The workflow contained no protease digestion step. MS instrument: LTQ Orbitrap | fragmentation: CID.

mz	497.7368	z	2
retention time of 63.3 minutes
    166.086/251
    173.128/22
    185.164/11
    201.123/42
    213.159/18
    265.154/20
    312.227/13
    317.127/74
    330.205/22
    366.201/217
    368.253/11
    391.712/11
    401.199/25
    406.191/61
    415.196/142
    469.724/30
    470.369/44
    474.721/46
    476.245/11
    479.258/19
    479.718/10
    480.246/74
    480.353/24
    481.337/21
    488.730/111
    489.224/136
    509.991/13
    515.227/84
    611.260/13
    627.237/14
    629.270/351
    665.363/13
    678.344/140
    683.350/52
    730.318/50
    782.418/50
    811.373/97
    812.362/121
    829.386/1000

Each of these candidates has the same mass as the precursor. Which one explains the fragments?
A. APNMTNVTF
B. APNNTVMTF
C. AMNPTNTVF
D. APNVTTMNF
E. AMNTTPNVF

C: AMNPTNTVF. Compare the matched b and y ions: 6 for A, 2 for B, 10 for C, 2 for D and 7 for E.

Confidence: secure
Matched peaks: 166.086 is y1, 173.128 is internal TV-CO, 201.123 is internal TV, 265.154 is y2, 317.127 is b3, 366.201 is y3, 480.246 is y4, 488.730 is parent-H2O++, 489.224 is parent-NH3++, 515.227 is b5, 611.260 is b6-H2O, 629.270 is b6, 678.344 is y6, 730.318 is b7, 811.373 is b8-H2O, 812.362 is b8-NH3, 829.386 is b8